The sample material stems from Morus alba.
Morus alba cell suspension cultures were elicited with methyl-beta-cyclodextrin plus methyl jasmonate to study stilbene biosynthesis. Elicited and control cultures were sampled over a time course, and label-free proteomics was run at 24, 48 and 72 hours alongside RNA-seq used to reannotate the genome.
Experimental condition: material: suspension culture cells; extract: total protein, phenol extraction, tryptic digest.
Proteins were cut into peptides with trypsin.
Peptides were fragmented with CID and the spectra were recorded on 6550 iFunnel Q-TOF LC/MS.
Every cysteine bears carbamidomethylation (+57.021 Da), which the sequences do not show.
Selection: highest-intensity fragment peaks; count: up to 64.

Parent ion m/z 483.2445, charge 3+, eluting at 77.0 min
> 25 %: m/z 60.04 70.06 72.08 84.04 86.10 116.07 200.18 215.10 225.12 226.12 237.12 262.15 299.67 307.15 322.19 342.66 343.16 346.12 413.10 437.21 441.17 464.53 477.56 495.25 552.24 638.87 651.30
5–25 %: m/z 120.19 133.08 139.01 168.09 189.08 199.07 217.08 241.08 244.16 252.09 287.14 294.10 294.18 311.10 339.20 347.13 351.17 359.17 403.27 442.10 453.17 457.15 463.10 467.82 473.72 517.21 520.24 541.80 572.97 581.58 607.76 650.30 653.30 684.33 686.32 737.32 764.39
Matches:
* TDEIPQIVN[+0.9840]DFR 90%
Modified residues: deamidation on N9
Elemental formula: C63H98N16O23
Theoretical neutral mass: 1446.6991 Da
Cleavages seen: 8 of 11
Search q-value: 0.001
Precursor neutral mass: 1446.712 Da
Residues the ladder does not order: T1-D2, P5-Q6, F11-R12
Matched peaks:
| m/z | ion |
|---|---|
| 322.19 | y2 |
| 437.21 | y3 |
| 552.24 | y4 |
| 651.30 | y5 |
| 764.39 | y6 |
| 495.25 | y8^2+ |
| 217.08 | b2 |
| 346.12 | b3 |
| 684.33 | b6 |
| 199.07 | b2-H2O |
| 339.20 | IPQ internal |
| 70.06 | immonium P |
| 72.08 | immonium V |
| 84.04 | immonium E-H2O |
| 86.10 | immonium L/I |